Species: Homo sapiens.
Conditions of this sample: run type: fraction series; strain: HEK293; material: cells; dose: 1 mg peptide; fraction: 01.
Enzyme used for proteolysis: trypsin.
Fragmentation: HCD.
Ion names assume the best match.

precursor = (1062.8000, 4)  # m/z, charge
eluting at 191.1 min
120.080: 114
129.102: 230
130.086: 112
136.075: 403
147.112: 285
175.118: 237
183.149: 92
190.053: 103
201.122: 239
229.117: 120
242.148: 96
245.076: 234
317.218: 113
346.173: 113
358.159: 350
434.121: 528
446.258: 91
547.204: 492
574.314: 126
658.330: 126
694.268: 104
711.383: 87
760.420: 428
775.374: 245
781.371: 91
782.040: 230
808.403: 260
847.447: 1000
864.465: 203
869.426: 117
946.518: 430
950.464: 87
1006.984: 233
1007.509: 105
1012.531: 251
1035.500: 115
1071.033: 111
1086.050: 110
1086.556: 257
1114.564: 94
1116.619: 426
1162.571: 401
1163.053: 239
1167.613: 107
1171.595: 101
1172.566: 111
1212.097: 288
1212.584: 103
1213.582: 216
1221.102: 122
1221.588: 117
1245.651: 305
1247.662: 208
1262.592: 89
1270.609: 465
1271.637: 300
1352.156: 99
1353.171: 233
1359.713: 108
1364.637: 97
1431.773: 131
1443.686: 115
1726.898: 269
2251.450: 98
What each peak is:
m/z 147.112: y_1
m/z 317.218: y_3
m/z 446.258: y_4
m/z 574.314: y_5
m/z 760.420: y_7
m/z 847.447: y_8
m/z 946.518: y_9
m/z 1116.619: y_11
m/z 1245.651: y_12
m/z 1431.773: y_14
m/z 1171.595: b_10
m/z 950.464: b_16^2
m/z 1006.984: b_17^2
m/z 1035.500: b_18^2
m/z 1071.033: b_19^2
m/z 781.371: b_21^3
m/z 1221.102: b_22^2
m/z 1270.609: b_23^2
m/z 1352.156: b_24^2
m/z 129.102: y_1-H2O
m/z 130.086: y_1-NH3
m/z 1247.662: y_24-NH3^2
m/z 1007.509: b_9-NH3
m/z 1162.571: b_21-H2O^2
m/z 1163.053: b_21-NH3^2
m/z 1212.097: b_22-H2O^2
m/z 1212.584: b_22-NH3^2
m/z 1443.686: b_26-NH3^2
m/z 201.122: int. LS
m/z 229.117: int. VE
m/z 242.148: int. LGA
m/z 120.080: imm(F)
m/z 136.075: imm(Y)
Potential peptides:
- EELIANKPEFDHLAEYLGANSVVYLSVEGLVSSVQEGIK at M+1 (0.90)
Modified residues: none
Protein: Amidophosphoribosyltransferase (PPAT, Q06203)